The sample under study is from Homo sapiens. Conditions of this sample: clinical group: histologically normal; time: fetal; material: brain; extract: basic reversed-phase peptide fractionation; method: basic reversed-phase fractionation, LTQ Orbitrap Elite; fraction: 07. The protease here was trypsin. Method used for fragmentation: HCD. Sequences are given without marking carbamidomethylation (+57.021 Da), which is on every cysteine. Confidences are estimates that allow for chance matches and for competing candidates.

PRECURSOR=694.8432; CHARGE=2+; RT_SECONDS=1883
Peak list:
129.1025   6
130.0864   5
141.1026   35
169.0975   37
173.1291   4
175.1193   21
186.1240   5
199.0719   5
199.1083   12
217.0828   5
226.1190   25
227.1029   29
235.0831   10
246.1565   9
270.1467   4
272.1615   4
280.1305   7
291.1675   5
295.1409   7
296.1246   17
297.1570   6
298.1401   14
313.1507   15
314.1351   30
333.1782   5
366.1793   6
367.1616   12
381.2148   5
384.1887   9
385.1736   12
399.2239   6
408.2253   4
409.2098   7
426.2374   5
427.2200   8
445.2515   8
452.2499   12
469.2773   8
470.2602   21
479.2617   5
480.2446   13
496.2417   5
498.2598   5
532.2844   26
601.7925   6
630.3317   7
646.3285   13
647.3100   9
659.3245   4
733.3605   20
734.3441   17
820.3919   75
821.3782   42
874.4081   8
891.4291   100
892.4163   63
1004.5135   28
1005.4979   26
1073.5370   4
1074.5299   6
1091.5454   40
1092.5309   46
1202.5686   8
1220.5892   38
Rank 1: APQ[Deamidated]SLASSNSAQAR [0.98]
Modified residues: deamidation on Q3
Elemental formula: C55H93N19O23
Share of listed intensity explained: 64%
Protein's organism: Homo sapiens
Peak assignments: 141.1026 (a2) | 169.0975 (b2) | 175.1193 (y1) | 199.0719 (int Q[Deamidated]S-H2O) | 199.1083 (int PQ[Deamidated]-CO) | 217.0828 (int Q[Deamidated]S) | 227.1029 (int PQ[Deamidated]) | 246.1565 (y2) | 270.1467 (a3) | 272.1615 (int SLA) | 280.1305 (b3-H2O) | 296.1246 (int PQ[Deamidated]S-H2O) | 298.1401 (b3) | 314.1351 (int PQ[Deamidated]S) | 367.1616 (b4-H2O) | 385.1736 (b4) | 427.2200 (int PQ[Deamidated]SL) | 445.2515 (y4) | 470.2602 (a5) | 480.2446 (b5-H2O) | 498.2598 (b5) | 532.2844 (y5) | 601.7925 (y12-H2O++) | 646.3285 (y6) | 659.3245 (y13++) | 733.3605 (y7) | 820.3919 (y8) | 874.4081 (y9-NH3) | 891.4291 (y9) | 1004.5135 (y10) | 1073.5370 (y11-H2O) | 1091.5454 (y11) | 1202.5686 (y12-H2O) | 1220.5892 (y12)